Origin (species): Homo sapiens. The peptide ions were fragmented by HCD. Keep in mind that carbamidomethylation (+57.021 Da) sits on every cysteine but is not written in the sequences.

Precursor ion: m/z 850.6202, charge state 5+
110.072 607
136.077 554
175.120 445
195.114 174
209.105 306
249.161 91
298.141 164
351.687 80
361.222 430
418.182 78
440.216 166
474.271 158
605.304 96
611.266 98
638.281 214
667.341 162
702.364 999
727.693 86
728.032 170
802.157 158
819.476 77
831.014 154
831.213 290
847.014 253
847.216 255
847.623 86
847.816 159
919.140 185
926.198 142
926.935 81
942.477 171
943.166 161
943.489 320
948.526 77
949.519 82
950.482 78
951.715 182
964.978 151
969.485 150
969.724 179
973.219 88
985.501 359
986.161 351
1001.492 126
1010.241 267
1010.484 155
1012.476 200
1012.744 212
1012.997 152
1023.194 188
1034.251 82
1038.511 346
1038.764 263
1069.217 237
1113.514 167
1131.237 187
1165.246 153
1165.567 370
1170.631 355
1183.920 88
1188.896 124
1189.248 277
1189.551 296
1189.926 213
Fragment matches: 110.07 is Imm-H | 136.08 is Imm-Y | 175.12 is y1 | 361.22 is y3 | 985.50 is y25+++ | 1170.63 is y10 | 943.49 is y8 | 847.22 is parent-NH3^5 | 847.01 is parent-H2O^5 | 1023.19 is y26+++ | 942.48 is y24+++ | 728.03 is y18+++ isotope | 440.22 is internal-DNIP | 1013.00 is y17++ | 727.69 is y18+++
Interpretation: [Acetyl]-LYATHACGEHLEAFALLERFSGYREDNIPQLEDVSR
Confidence in the match: probable, 90%
Not ruled out: none in contention
Formula: C187H282N52O60S | Monoisotopic mass: 4248.0335 Da | Error: +7.3 ppm | Explained intensity: 33% | Protein match: Tyrosine 3-monooxygenase (TH, P07101) | Measured neutral mass: 4248.065 Da | Order taken from the database: L1-H10, A13-E18, F20-D26, N27-I28, P29-D33, V34-S35